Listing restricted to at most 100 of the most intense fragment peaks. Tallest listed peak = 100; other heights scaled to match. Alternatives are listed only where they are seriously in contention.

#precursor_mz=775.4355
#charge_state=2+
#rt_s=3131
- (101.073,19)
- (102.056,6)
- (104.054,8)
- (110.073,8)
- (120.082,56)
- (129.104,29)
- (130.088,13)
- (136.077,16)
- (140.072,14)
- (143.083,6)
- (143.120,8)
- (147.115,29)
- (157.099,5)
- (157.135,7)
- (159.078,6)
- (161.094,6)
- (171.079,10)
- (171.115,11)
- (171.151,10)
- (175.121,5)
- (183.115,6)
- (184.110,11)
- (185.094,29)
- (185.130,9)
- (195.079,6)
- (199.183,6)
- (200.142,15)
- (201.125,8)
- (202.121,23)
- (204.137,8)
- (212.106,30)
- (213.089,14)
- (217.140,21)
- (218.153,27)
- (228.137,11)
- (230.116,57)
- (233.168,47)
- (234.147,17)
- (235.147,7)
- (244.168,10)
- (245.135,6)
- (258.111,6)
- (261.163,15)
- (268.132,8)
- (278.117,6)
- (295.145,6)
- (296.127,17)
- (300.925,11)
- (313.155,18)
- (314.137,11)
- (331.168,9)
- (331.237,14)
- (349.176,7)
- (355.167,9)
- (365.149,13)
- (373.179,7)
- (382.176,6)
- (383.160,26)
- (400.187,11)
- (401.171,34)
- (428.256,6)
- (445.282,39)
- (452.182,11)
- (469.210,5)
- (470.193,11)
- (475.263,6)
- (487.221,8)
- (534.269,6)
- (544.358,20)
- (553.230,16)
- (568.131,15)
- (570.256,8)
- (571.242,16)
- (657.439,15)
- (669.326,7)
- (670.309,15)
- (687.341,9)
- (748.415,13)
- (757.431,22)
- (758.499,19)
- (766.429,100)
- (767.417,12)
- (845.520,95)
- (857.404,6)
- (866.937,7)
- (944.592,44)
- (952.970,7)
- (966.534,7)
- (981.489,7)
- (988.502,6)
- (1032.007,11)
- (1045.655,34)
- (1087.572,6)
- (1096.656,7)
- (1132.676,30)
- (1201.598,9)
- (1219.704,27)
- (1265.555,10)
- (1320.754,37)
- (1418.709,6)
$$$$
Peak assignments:
147.12  y1
218.15  y2
331.24  y3
445.28  y4
544.36  y5
657.44  y6
845.52  y8
944.59  y9
1132.68  y11
1219.70  y12
1320.75  y13
230.12  b2
331.17  b3
129.10  y1-H2O
130.09  y1-NH3
200.14  y2-H2O
201.13  y2-NH3
428.26  y4-NH3
212.11  b2-H2O
213.09  b2-NH3
313.16  b3-H2O
314.14  b3-NH3
400.19  b4-H2O
401.17  b4-NH3
487.22  b5-H2O
687.34  b7-H2O
988.50  b10-H2O
1087.57  b11-H2O
101.07  a1
202.12  a2
766.43  precursor-H2O++
157.14  int. LA-CO
185.13  int. LA
228.14  int. NL
Sequences that fit:
1. QTTSSTVSTLVNLAK - 65%
2. QTTSSTVSTIVNLAK - 35%
I/L variants: identical fragment masses.

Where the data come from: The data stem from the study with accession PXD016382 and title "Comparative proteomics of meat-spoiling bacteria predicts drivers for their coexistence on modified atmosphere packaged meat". Experimental condition: material: bacterial cells; medium: meat simulation medium; time: exponential growth phase. Digestion was done with trypsin. The instrument in this experiment was Q Exactive HF-X; ions were fragmented by HCD.